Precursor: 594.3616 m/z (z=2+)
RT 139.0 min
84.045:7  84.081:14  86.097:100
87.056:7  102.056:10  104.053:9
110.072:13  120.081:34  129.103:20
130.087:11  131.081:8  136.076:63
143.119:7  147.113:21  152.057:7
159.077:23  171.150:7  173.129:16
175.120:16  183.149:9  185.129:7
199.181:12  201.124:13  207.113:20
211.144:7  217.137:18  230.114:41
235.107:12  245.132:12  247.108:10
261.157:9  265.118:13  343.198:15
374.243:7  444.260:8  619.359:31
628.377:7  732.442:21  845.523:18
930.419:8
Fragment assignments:
y1: 175.120
y5: 619.359
y6: 732.442
y7: 845.523
b2: 159.077
b3: 230.114
b4: 343.198
a2: 131.081
LP-CO internal: 183.149
AL internal: 185.129
AY-CO internal: 207.113
LP internal: 211.144
AY internal: 235.107
immonium L/I: 86.097
immonium Y: 136.076
Call: SAALILPIAYR
How sure: 0.99
Modifications: none | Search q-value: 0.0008 | Species: Caenorhabditis elegans | Stretches of unproven order: S1-A2, P7-Y10

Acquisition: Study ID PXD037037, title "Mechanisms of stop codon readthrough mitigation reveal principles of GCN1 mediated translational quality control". The study covers Caenorhabditis elegans and Homo sapiens. The proteins underwent trypsin digestion. Instrument: Q Exactive HF, HCD.